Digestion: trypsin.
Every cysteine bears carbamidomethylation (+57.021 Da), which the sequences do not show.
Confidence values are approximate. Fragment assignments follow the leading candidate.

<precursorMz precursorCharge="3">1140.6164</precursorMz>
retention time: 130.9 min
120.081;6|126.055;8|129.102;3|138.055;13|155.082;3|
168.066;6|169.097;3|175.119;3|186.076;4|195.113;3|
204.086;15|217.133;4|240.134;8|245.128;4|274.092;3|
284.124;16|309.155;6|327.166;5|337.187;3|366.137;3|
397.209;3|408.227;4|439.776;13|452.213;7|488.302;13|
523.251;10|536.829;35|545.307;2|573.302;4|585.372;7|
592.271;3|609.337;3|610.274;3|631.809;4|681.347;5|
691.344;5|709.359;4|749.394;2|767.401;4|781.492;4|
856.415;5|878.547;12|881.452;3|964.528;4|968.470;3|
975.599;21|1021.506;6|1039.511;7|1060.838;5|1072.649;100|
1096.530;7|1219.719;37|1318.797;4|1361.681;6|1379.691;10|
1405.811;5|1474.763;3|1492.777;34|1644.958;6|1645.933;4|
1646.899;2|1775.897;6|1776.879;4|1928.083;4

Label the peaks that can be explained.
y1 = 175.119 | y5 = 585.372 | y7 = 781.492 | y8 = 878.547 | y8++ = 439.776 | y9 = 975.599 | y9++ = 488.302 | y10 = 1072.649 | y10++ = 536.829 | y11 = 1219.719 | y12 = 1318.797 | y13 = 1405.811 | y16 = 1644.958 | y19 = 1928.083 | y19++ = 964.528 | y31++ = 1474.763 | b6 = 609.337 | b8 = 767.401 | b10 = 881.452 | b11 = 968.470 | b12 = 1039.511 | b13 = 1096.530 | b16 = 1379.691 | b17 = 1492.777 | b20 = 1775.897 | y2-NH3 = 245.128 | b8-H2O = 749.394 | b12-H2O = 1021.506 | b15-H2O++ = 631.809 | b16-H2O = 1361.681 | b16-H2O++ = 681.347 | int GP = 155.082 | int PA = 169.097 | int PP = 195.113 | int PAA = 240.134 | int PGE = 284.124 | int PAAS = 327.166 | int LPGE = 397.209 | int PGEPA = 452.213 | int PGEPAA = 523.251 | int PAASVF = 573.302 | imm. F = 120.081

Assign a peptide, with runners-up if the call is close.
{"SLSALHSAGGSAGPSVLPGEPAASVFPPPPVPLLSR": 0.99}

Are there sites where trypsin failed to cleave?
None were missed.

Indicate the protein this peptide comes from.
Neuronal pentraxin receptor (Nptxr, Q99J85), residues 57 to 92.

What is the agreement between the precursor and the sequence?
Theory gives m/z 1140.6156; the error is then +0.7 ppm.

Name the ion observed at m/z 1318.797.
Ion y12 is the peak at m/z 1318.797: the last 12 residues (VFPPPPVPLLSR), charge 1+.